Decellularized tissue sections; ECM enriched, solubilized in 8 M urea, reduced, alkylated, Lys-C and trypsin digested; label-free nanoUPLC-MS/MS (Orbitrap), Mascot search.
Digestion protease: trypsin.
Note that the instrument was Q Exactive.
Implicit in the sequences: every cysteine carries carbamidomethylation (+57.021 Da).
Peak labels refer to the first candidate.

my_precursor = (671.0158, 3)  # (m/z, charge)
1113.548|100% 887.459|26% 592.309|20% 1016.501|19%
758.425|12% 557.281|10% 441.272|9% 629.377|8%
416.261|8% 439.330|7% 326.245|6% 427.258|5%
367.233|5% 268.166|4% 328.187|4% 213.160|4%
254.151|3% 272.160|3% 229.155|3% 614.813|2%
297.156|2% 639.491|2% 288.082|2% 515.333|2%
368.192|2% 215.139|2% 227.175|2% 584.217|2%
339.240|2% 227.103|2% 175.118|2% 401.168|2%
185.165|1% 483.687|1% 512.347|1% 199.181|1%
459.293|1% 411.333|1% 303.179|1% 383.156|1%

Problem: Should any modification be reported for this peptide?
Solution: Yes. Modification(s): deamidation on Q12.

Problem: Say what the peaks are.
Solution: {"1113.548": "y9", "887.459": "y7", "1016.501": "y8", "758.425": "y6", "557.281": "y9(2+)", "629.377": "y5", "416.261": "y3", "367.233": "b4-H2O", "213.160": "int. VL", "254.151": "b3-H2O", "272.160": "b3", "288.082": "int. DGD", "515.333": "y4", "215.139": "int. LT", "227.175": "int. LL", "227.103": "int. PE", "175.118": "y1", "401.168": "int. LDGD", "185.165": "int. VL-CO", "199.181": "int. LL-CO", "303.179": "y2"}

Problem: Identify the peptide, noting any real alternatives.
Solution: GLTLLDGDLPEQ[+0.9840]ENVLQR (99%)

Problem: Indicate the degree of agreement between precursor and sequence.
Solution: Taking 671.0163 as the calculated m/z, the error equals -0.7 ppm.

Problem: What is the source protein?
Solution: Perilipin-1 (PLIN1, O60240), residues 6 to 23.